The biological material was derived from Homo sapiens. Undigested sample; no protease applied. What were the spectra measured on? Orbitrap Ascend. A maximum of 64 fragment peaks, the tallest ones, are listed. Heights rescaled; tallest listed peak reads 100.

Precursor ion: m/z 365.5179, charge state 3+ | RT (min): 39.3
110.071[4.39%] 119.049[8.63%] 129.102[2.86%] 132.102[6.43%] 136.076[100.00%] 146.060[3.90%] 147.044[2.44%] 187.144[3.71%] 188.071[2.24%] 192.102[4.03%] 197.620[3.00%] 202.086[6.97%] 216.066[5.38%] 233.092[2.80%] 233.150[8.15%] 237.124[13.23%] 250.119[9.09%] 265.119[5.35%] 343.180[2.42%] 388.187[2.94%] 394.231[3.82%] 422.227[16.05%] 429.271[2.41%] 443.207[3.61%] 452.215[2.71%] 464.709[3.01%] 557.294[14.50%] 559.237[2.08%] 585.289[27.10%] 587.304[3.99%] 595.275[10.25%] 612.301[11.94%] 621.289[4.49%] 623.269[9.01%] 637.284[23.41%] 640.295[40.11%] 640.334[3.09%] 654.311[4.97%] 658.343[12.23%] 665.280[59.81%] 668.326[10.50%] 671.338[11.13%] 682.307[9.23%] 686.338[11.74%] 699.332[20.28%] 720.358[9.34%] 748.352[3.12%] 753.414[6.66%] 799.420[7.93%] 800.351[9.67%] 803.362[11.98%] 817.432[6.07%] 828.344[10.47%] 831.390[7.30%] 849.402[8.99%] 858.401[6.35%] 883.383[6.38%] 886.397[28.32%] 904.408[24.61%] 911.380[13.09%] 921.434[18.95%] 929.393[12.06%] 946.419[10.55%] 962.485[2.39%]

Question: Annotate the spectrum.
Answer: 110.071 (immonium H), 132.102 (y1), 136.076 (immonium Y), 233.150 (y2), 250.119 (a2), 422.227 (int ARGH), 671.338 (a6), 682.307 (b6-NH3), 699.332 (b6), 799.420 (y7-H2O), 817.432 (y7), 946.419 (b8-NH3), 962.485 (y8-H2O)

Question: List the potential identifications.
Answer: NYARGHYTI, probability 98%

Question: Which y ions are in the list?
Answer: y1, y2 and y7.